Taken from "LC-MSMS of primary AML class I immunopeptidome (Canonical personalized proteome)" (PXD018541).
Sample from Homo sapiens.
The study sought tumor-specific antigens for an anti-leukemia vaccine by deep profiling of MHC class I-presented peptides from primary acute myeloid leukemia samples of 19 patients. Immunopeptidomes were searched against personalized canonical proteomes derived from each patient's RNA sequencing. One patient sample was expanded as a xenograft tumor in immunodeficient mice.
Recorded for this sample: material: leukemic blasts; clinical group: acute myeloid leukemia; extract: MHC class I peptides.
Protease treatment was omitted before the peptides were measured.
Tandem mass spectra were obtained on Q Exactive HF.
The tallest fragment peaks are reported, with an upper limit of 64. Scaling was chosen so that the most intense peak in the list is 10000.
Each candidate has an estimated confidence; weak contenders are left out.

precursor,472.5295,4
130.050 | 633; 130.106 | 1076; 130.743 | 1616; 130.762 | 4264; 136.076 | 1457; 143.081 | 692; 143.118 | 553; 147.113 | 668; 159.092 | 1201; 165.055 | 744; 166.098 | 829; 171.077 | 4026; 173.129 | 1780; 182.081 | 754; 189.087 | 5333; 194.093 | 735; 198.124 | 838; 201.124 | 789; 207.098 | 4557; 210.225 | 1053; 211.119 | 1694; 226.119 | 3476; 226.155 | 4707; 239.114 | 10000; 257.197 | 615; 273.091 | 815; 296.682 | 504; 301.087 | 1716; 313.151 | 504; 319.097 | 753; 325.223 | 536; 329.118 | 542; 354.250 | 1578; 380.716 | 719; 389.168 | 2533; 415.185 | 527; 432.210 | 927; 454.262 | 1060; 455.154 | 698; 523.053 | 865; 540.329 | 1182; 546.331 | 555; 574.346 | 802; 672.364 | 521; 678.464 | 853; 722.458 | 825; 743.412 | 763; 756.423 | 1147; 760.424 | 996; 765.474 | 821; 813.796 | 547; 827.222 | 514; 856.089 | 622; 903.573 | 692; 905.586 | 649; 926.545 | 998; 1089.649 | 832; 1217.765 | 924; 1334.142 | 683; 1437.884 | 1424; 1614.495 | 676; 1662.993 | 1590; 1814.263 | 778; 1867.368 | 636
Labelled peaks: immonium W at 159.092, y2-H2O at 189.087, b5^3 at 198.124, y2 at 207.098, a2 at 211.119, b2 at 239.114, b5^2 at 296.682, int. PQS at 313.151, int. PKV at 325.223, int. PKK at 354.250, b6-H2O^2 at 380.716, y4-NH3 at 415.185, y4 at 432.210, int. PKKW at 540.329, y10-H2O^2 at 546.331, b5-H2O at 574.346, int. PKKPKV at 678.464, y7 at 756.423, b6-H2O at 760.424, int. PKKWPK at 765.474, b12-H2O at 1437.884, b14-H2O at 1662.993
Putative IDs:
  HTPKKWPKKPKVPQST (0.90)
Calculated monoisotopic mass: 1886.0890 Da | Precursor error: -0.1 ppm | Explained intensity: 43% | Backbone bonds with an ion: 5 of 15 | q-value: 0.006 | Observed mass: 1886.089 Da | Stretches of unproven order: H1-T2, P3-K5, W6-K9, P10-V12, P13-Q14, S15-T16